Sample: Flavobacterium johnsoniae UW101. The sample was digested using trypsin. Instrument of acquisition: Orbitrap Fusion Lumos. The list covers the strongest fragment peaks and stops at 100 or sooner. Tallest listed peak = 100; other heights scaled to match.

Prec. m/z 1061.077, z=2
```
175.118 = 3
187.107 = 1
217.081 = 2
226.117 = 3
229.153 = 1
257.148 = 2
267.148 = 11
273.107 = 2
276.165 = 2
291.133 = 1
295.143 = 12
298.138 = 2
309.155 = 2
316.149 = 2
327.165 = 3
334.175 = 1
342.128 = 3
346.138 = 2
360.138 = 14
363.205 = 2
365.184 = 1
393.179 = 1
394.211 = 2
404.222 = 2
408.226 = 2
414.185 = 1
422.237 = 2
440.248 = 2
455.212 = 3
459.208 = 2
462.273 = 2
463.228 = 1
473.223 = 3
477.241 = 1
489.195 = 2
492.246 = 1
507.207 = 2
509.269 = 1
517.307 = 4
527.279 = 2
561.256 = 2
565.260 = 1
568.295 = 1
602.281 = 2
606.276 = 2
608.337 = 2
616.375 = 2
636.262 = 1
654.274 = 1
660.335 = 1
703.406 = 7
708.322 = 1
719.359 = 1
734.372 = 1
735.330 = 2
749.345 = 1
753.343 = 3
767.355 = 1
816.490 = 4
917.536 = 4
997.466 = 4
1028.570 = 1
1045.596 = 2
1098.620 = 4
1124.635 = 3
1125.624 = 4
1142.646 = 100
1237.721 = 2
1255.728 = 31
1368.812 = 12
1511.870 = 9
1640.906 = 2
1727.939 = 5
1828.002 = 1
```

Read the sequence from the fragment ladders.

Precursor: m/z 1061.077; charge: 2+; neutral mass: 2120.139 Da.

y series read C-terminus first; origin at water plus a proton (19.018):
y1 175.118: +156.100 = R
y2 276.165: +101.047 = T
y3 404.222: +128.057 = Q
y4 517.307: +113.085 = L/I
y5 616.375: +99.068 = V
y6 703.406: +87.031 = S
y7 816.490: +113.084 = L/I
y8 917.536: +101.046 = T
y9 1045.596: +128.060 = Q
y10 1142.646: +97.050 = P
y11 1255.728: +113.082 = L/I
y12 1368.812: +113.084 = L/I
y13 1511.870: +143.058 = E(+14.02)
y14 1640.906: +129.036 = E
y15 1727.939: +87.033 = S
Beyond the last y ion, up to the whole peptide (MH+): 393.21 = a gap, left open

Series: b; read from: N-terminus; start: a proton (1.007):
b2 295.143: +294.136 = perhaps F + F
b3 394.211: +99.068 = V
b(n) 753.343: +359.132 = a gap, left open

These singly charged ions give only part of the sequence: [294.136]VSEE[+14.0157]LLPQTLSVLQTR. Read L as L or I.

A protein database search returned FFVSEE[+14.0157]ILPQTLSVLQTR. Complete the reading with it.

- FF: calculated 294.137, observed 294.136
Peptide mass: 2120.152 Da (calculated).

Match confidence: probable
Fragment matches:
ion	m/z
y1	175.118
y2	276.165
y3	404.222
y4	517.307
y5	616.375
y6	703.406
y7	816.490
y8	917.536
y9	1045.596
y10	1142.646
y11	1255.728
y12	1368.812
y13	1511.870
y14	1640.906
y15	1727.939
b2	295.143
b3	394.211
b6	753.343
y9-NH3	1028.570
y10-H2O	1124.635
y10-NH3	1125.624
y11-H2O	1237.721
b4-H2O	463.228
b6-H2O	735.330
a2	267.148
int(VS)	187.107
int(SE)	217.081
int(PQ)	226.117
int(E[+14.0157]I-CO)	229.153
int(E[+14.0157]I)	257.148
int(EE[+14.0157])	273.107
int(VSE-H2O)	298.138
int(PQT-H2O)	309.155
int(VSE)	316.149
int(PQT)	327.165
int(FVS)	334.175
int(SEE[+14.0157]-H2O)	342.128
int(SEE[+14.0157])	360.138
int(LPQT)	440.248
int(VSEE[+14.0157])	459.208
int(SEE[+14.0157]I)	473.223
int(PQTLS)	527.279